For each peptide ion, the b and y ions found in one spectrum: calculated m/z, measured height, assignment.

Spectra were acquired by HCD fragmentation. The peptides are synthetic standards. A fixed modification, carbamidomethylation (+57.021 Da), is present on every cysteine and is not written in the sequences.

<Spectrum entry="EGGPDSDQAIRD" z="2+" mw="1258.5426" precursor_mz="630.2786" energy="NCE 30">
<mz_array>187.071 244.093 290.146 403.230 474.267 508.736 537.247 543.205 563.760 565.757 602.326 717.353 804.385 919.412 1016.464 1073.486 1130.507</mz_array>
<intensity_array>5 4 95 33 51 100 49 4 3 6 47 60 71 39 16 14 5</intensity_array>
<ion>"b2" "b3" "y2" "y3" "y4" "y9^2" "y10^2" "b6" "b11^2" "y11^2" "y5" "y6" "y7" "y8" "y9" "y10" "y11"</ion>
</Spectrum>

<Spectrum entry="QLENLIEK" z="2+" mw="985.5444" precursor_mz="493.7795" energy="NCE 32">
<mz_array>147.113 242.150 276.155 371.193 389.239 502.324 598.320 616.366 745.409 840.446 858.493</mz_array>
<intensity_array>65 11 91 4 57 35 4 56 100 4 17</intensity_array>
<ion>"y1" "b2" "y2" "b3" "y3" "y4" "b5" "y5" "y6" "b7" "y7"</ion>
</Spectrum>

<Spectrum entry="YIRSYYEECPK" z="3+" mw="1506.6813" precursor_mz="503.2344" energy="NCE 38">
<mz_array>147.113 244.166 277.155 404.196 433.256 520.288 533.239 616.274 662.281 672.816 683.351 825.345 846.414 975.457 1075.440</mz_array>
<intensity_array>20 100 4 31 16 26 21 12 36 15 46 10 10 4 1</intensity_array>
<ion>"y1" "y2" "b2" "y3" "b3" "b4" "y4" "y9^2" "y5" "y10^2" "b5" "y6" "b6" "b7" "y8"</ion>
</Spectrum>

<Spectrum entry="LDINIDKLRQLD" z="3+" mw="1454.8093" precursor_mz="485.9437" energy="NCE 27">
<mz_array>134.045 229.118 386.737 444.251 456.245 500.793 531.289 557.814 605.351 614.356 644.373 671.870 772.468 887.495 1000.579 1114.621</mz_array>
<intensity_array>2 17 2 2 3 7 4 28 5 64 6 100 4 7 2 2</intensity_array>
<ion>"y1" "b2" "y6^2" "y7^2" "b4" "y8^2" "y4" "y9^2" "b10^2" "y10^2" "y5" "y11^2" "y6" "y7" "y8" "y9"</ion>
</Spectrum>

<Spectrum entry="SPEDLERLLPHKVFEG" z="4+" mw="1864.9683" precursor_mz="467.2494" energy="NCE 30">
<mz_array>185.092 205.082 314.135 352.150 358.690 399.236 407.216 414.198 429.162 442.251 451.219 470.740 479.945 505.616 518.288 527.282 561.302 579.314 593.653 644.338 662.872 708.386 716.373 719.414 776.928 813.425 841.449 940.473 1053.557</mz_array>
<intensity_array>29 8 5 8 3 3 40 8 7 2 2 8 10 3 27 11 64 24 100 4 8 3 16 11 21 37 21 3 2</intensity_array>
<ion>"b2" "y2" "b3" "y3" "y6^2" "y10^3" "y7^2" "b7^2" "b4" "y11^3" "y4" "b8^2" "y12^3" "b13^3" "y13^3" "b9^2" "y14^3" "y5" "y15^3" "b11^2" "y11^2" "b12^2" "y6" "y12^2" "y13^2" "y7" "y14^2" "b8" "b9"</ion>
</Spectrum>

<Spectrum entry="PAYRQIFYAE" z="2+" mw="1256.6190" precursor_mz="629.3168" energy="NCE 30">
<mz_array>148.060 169.097 219.098 308.664 332.160 365.206 382.161 438.740 488.262 520.272 529.229 555.790 616.320 729.404 876.473 926.473 1039.536 1089.536 1110.573 1160.573</mz_array>
<intensity_array>46 11 67 8 2 45 12 70 9 27 3 9 16 52 100 3 50 11 19 9</intensity_array>
<ion>"y1" "b2" "y2" "b5^2" "b3" "b6^2" "y3" "b7^2" "b4" "b8^2" "y4" "b9^2" "b5" "b6" "b7" "y7" "b8" "y8" "b9" "y9"</ion>
</Spectrum>